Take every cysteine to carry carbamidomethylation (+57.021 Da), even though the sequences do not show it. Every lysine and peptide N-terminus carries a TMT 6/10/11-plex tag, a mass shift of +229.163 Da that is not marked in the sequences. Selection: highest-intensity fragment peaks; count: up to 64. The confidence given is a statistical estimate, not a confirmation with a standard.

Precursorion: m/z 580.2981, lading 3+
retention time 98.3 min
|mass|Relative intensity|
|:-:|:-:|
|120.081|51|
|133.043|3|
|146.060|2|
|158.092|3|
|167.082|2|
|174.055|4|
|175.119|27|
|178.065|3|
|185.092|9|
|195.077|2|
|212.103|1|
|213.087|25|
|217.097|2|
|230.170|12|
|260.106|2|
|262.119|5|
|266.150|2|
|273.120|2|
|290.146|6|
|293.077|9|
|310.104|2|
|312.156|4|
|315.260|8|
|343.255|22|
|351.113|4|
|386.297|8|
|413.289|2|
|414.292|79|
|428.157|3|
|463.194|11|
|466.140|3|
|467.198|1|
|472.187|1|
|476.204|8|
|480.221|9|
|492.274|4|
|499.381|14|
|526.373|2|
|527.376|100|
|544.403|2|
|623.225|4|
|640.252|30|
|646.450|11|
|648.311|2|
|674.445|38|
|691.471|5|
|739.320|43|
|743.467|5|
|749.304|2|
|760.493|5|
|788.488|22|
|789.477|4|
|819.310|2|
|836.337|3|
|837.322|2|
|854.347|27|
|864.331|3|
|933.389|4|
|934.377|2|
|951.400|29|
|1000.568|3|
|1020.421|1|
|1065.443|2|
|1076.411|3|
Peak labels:
y1 +R 175.119
y2 +D 290.146
y3 +W[Trp->Kynurenin] 480.221
y4 +C 640.252
y5 +V 739.320
y6 +D 854.347
y7 +P 951.400
y7²⁺ 476.204
y8 +N 1065.443
b1 +L 343.255
b2 +A 414.292
b3 +L 527.376
b4 +F 674.445
b5 +N 788.488
b7 +PD 1000.568
y1-NH3 158.092
y2-NH3 273.120
y3-NH3 463.194
y4-NH3 623.225
y6-H2O 836.337
y6-NH3 837.322
y7-H2O 933.389
y7-NH3 934.377
y7-H2O²⁺ 467.198
a1 315.260
a2 386.297
a3 499.381
a4 646.450
a5 760.493
PD-CO internal 185.092
NP internal 212.103
PD internal 213.087
VC internal 260.106
FN internal 262.119
PDV internal 312.156
CW[Trp->Kynurenin] internal 351.113
CW[Trp->Kynurenin]D internal 466.140
PDVC internal 472.187
F immonium 120.081
C(cam) immonium 133.043
intact tag 230.170
Ranked matches: {"LALFNPDVCW[Trp->Kynurenin]DR": 0.90}
Precursor error: +0.8 ppm | Explained intensity: 90% | Bond coverage: 11 of 11 | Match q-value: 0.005 | Organism: Homo sapiens | Stretches of unproven order: none

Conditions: Source organism: Homo sapiens. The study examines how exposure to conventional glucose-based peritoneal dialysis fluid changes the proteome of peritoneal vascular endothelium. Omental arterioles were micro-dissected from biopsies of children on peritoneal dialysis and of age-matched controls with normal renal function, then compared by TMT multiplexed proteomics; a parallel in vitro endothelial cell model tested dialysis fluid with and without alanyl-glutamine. Proteolytic enzyme: trypsin. The measurements used Q Exactive as the mass spectrometer and HCD for fragmentation.